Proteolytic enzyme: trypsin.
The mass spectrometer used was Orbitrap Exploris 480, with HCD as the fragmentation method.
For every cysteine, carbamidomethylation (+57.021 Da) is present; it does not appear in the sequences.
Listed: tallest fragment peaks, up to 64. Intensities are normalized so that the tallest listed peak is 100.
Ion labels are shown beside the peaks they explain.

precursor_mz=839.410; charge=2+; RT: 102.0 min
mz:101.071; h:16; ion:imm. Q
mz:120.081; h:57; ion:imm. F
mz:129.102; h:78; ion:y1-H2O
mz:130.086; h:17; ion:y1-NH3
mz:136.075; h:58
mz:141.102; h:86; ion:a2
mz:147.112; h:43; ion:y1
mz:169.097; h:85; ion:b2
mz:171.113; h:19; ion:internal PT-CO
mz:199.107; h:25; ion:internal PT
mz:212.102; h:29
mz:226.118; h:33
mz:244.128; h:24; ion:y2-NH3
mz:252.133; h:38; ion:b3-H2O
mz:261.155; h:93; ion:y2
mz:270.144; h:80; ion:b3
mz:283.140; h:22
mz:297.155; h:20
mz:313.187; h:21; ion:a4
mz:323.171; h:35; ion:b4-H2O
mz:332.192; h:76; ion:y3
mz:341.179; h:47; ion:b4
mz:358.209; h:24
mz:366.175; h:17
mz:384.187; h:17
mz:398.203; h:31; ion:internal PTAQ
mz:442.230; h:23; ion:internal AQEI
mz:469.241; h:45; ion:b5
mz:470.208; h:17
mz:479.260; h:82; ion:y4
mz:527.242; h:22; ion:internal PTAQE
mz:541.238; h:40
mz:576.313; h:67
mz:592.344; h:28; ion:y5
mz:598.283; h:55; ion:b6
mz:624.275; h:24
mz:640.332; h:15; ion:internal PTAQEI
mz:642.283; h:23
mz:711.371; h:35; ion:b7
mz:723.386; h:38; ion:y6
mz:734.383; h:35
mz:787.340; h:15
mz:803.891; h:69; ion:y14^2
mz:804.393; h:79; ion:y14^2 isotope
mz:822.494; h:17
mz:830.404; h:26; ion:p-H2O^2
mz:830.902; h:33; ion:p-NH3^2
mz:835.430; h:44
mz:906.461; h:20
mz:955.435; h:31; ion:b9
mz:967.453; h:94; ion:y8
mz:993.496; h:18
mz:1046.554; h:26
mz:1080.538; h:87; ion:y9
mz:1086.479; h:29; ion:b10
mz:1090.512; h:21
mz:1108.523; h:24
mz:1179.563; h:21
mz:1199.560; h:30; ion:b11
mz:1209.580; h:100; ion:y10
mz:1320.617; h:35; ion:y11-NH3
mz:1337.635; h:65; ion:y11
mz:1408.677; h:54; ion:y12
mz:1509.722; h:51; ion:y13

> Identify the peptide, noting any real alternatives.
APTAQEIEDMLFANK, probability 0.99

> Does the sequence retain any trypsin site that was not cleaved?
No site was missed.

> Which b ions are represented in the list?
b2, b3, b4, b5, b6, b7, b9, b10 and b11.

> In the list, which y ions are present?
y1, y2, y3, y4, y5, y6, y8, y9, y10, y11, y12, y13 and y14.